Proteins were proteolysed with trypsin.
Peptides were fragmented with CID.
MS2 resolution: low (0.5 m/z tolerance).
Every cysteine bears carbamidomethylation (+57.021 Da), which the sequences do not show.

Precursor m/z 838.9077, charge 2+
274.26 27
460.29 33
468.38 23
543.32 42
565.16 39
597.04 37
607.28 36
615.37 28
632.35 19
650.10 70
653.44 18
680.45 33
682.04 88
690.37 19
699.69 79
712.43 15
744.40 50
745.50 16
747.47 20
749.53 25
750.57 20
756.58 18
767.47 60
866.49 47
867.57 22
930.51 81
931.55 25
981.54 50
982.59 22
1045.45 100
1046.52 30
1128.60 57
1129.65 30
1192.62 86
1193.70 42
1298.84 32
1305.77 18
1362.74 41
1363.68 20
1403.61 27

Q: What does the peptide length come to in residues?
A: Length: 15 residues.

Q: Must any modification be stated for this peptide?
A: Yes; oxidation on M11.

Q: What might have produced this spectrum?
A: TNVGLFDVSHM[+15.9949]GEVR - very strong, 99%

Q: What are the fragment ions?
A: 274.26 (y2); 460.29 (y4); 468.38 (b5-NH3); 597.04 (y10^2+); 607.28 (y5); 615.37 (b6-NH3); 632.35 (b6); 653.44 (y11^2+); 682.04 (y12^2+); 744.40 (y6); 745.50 (y6 isotope); 747.47 (b7); 930.51 (y8); 931.55 (y8 isotope); 1045.45 (y9); 1046.52 (y9 isotope); 1192.62 (y10); 1193.70 (y10 isotope); 1305.77 (y11); 1362.74 (y12); 1363.68 (y12 isotope); 1403.61 (b13)